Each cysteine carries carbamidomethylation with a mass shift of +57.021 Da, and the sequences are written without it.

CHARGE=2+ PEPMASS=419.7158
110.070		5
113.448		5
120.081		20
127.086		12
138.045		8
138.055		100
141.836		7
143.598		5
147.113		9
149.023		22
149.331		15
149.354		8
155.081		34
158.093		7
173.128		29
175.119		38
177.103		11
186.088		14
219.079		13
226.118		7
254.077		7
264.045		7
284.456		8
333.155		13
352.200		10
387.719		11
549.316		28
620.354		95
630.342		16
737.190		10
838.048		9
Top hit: AM(+15.99)ANFLR
Probability: 95%
Modifications: oxidation on M2; Source protein: Carboxypeptidase B2 (CPB2, A0A6J2CNQ7); Position in protein: 291-297; Taxon: Zalophus californianus; Precursor neutral mass: 837.417 Da; Stretches of unproven order: A1-M2, N4-L6
Fragment annotation:
110.070		5 (unknown)
113.448		5 (unknown)
120.081		20 (immonium F)
127.086		12 (unknown)
138.045		8 (unknown)
138.055		100 (unknown)
141.836		7 (unknown)
143.598		5 (unknown)
147.113		9 (unknown)
149.023		22 (unknown)
149.331		15 (unknown)
149.354		8 (unknown)
155.081		34 (b2-CH4SO+)
158.093		7 (y1-NH3+)
173.128		29 (unknown)
175.119		38 (y1+)
177.103		11 (unknown)
186.088		14 (unknown)
219.079		13 (b2+)
226.118		7 (b3-CH4SO+)
254.077		7 (unknown)
264.045		7 (unknown)
284.456		8 (unknown)
333.155		13 (ANF internal)
352.200		10 (unknown)
387.719		11 (prec-CH4SO++)
549.316		28 (y4+)
620.354		95 (y5+)
630.342		16 (unknown)
737.190		10 (unknown)
838.048		9 (unknown)

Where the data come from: Taxon: Zalophus californianus. Re-analysis of undepleted plasma from California sea lions with or without chronic domoic acid toxicosis, to find candidate protein markers of the disease. 31 plasma samples (14 with toxicosis, 17 without) were analysed in randomized order by label-free shotgun proteomics, with a pooled sample as technical replicate. The digest was prepared with trypsin. The peptides were measured on Orbitrap Fusion Lumos.